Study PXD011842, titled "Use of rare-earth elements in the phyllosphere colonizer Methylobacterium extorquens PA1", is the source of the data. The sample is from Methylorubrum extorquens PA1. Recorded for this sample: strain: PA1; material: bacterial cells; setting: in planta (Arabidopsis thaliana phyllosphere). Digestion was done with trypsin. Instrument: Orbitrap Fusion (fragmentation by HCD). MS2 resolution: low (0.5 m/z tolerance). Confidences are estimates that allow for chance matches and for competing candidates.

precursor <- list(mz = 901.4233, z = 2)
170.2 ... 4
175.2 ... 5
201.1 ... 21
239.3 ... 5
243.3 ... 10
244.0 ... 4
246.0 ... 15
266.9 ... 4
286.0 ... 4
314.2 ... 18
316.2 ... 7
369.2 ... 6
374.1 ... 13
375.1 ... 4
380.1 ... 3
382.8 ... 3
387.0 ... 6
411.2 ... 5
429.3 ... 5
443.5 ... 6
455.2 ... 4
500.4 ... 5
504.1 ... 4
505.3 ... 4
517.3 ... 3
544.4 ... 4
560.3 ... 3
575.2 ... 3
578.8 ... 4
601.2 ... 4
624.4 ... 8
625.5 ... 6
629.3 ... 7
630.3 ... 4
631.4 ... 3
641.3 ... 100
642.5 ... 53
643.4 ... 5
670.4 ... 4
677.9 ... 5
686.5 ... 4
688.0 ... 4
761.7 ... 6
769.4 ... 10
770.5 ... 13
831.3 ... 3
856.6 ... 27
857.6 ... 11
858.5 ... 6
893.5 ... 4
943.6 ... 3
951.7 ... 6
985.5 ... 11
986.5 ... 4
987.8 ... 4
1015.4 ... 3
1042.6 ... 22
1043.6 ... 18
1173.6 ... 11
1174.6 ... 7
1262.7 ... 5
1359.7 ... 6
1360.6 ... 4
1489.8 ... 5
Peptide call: AEIEGEMGESQPGLQAR 0.99
Calculated monoisotopic mass: 1800.8312 Da | Precursor mass error: +0.5 ppm | Intensity explained: 68% | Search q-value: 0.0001 | Protein match: Protein RecA (recA, A0A1S1P431) | Taxon: Methylorubrum extorquens | Measured neutral mass: 1800.832 Da
Peak identities:
* 175.2 = y1 +R
* 246.0 = y2 +A
* 374.1 = y3 +Q
* 544.4 = y5 +GL
* 641.3 = y6 +P
* 769.4 = y7 +Q
* 856.6 = y8 +S
* 985.5 = y9 +E
* 1042.6 = y10 +G
* 1173.6 = y11 +M
* 1359.7 = y13 +GE
* 201.1 = b2 +AE
* 314.2 = b3 +I
* 500.4 = b5 +EG
* 629.3 = b6 +E
* 624.4 = y6-NH3
* 1015.4 = b10-H2O
* 601.2 = a6
* 375.1 = y3 M+1
* 630.3 = b6 M+1
* 642.5 = y6 M+1
* 857.6 = y8 M+1
* 986.5 = y9 M+1
* 1043.6 = y10 M+1
* 1174.6 = y11 M+1
* 1360.6 = y13 M+1